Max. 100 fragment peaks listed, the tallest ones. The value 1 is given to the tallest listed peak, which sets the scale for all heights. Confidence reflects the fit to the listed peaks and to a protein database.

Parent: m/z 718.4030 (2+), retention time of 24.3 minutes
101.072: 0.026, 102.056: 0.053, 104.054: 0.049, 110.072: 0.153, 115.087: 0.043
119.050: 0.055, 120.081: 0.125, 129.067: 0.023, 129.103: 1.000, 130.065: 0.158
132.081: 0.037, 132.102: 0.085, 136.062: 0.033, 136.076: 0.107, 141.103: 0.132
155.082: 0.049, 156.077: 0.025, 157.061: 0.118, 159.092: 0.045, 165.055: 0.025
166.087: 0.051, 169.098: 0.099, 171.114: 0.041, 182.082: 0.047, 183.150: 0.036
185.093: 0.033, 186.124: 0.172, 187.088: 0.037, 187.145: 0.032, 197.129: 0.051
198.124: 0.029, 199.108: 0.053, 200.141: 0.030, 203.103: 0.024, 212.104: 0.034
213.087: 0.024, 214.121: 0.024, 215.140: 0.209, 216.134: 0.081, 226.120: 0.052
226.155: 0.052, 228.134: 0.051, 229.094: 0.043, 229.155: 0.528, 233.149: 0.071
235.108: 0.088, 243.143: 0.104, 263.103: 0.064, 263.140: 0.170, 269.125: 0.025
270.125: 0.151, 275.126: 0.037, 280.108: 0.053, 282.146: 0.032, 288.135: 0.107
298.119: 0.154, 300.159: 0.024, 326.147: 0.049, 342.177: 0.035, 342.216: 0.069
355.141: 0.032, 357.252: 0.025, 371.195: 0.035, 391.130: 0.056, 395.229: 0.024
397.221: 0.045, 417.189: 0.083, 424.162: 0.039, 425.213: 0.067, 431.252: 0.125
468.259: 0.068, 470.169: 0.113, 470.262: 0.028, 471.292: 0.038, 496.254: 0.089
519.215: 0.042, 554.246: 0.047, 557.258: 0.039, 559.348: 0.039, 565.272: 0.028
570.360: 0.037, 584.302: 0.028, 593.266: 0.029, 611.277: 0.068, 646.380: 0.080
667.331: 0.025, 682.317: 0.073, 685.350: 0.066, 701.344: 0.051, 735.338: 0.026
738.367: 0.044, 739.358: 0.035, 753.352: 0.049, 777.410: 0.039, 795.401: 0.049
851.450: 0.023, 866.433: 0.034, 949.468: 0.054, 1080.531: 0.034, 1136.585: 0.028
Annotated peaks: 132.102 = y_1, 229.155 = y_2, 357.252 = y_3, 471.292 = y_5, 570.360 = y_6, 169.098 = b_2, 226.120 = b_3, 496.254 = b_7, 682.317 = b_9, 753.352 = b_10, 866.433 = b_11, 735.338 = b_10-H2O, 141.103 = a_2, 198.124 = a_3, 468.259 = a_7
Ranking: {"APGGGGVADAIVGGKPL": "98%"}
Mods: none; Chemical formula: C63H106N18O20; Precursor error: +5.8 ppm; Share of listed intensity explained: 19%; Cleavages seen: 10 of 16; Taxon: Nitrospira moscoviensis; Precursor neutral mass: 1434.791 Da; Specificity: one end was not made by the enzyme; Stretches of unproven order: A1-P2, G4-V7, A8-D9

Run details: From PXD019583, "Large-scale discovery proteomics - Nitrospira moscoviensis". Organism of origin: Nitrospira moscoviensis. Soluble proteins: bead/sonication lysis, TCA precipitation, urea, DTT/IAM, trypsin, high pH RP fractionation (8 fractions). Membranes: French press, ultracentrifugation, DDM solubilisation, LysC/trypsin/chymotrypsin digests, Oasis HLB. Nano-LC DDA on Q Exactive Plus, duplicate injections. The sample: strain: M-1; genome: NZ_CP011801.1; material: cells; medium: NOB mineral salts medium with nitrite; setting: membrane bioreactor, steady state; extract: membrane protein fraction (DDM solubilised). Proteolytic enzyme: chymotrypsin.